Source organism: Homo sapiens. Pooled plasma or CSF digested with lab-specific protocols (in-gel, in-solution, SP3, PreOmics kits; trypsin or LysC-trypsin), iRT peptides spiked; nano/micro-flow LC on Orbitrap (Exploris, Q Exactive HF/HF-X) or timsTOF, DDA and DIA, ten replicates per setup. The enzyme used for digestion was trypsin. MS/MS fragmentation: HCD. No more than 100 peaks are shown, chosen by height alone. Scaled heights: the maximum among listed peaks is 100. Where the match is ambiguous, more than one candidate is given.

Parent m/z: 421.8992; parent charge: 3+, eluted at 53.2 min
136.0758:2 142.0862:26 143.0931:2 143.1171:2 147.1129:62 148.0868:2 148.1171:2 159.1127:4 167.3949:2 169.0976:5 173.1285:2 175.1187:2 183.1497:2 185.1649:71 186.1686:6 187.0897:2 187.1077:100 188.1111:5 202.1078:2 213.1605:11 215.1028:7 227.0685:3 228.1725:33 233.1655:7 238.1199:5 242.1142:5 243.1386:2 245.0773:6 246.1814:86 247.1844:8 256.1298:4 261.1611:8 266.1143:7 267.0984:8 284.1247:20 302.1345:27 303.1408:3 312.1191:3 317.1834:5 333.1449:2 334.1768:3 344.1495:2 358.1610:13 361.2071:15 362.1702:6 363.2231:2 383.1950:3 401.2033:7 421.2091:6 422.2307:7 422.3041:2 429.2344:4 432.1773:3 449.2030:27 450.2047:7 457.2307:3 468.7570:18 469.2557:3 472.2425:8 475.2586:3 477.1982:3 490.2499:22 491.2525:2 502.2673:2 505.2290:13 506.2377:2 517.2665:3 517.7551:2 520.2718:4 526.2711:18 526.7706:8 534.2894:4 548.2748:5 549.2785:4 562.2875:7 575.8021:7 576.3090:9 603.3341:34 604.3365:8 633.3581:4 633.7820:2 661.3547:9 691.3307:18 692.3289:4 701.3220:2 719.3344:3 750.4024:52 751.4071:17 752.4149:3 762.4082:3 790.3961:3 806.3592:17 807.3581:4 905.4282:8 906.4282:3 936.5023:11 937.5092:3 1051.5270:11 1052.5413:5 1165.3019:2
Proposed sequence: LVDK(+58.01)FLEDVK
Chance of being right: 75%
Runners-up: -
Observed mass: 1262.676 Da
Peak assignments: internal VD-CO = 187.1077, y2 = 246.1814, a2 = 185.1649, y1 = 147.1129, y6 = 750.4024, y5 = 603.3341, y2-H2O = 228.1725, internal DK(+58.01) = 302.1345, internal DK(+58.01)F = 449.2030, y4 = 490.2499, y8++ = 526.2711, y7++ = 468.7570, y6 M+1 = 751.4071, y3 = 361.2071, internal FLED = 505.2290, internal LED = 358.1610, y8 = 1051.5270, y7 = 936.5023, b2 = 213.1605, y9++ M+1 = 576.3090, b5 = 661.3547, y5 M+1 = 604.3365, y2 M+1 = 247.1844, internal FL = 261.1611, y8++ M+1 = 526.7706, y4-H2O = 472.2425, y9++ = 575.8021, internal DK(+58.01)F M+1 = 450.2047, internal FL-CO = 233.1655, internal VDK(+58.01) = 401.2033, internal DK(+58.01)FL = 562.2875, internal VD = 215.1028, a2 M+1 = 186.1686, internal ED = 245.0773, internal VD-CO M+1 = 188.1111, internal VDK(+58.01)F = 548.2748, a5 = 633.3581, internal VDK(+58.01)F M+1 = 549.2785, internal LEDV = 457.2307, y7 M+1 = 937.5092, y7++ M+1 = 469.2557, internal K(+58.01)F = 334.1768, y6 M+2 = 752.4149, internal DK(+58.01) M+1 = 303.1408, y8-H2O++ = 517.2665, y1 M+1 = 148.1171, y4 M+1 = 491.2525, y8-NH3++ = 517.7551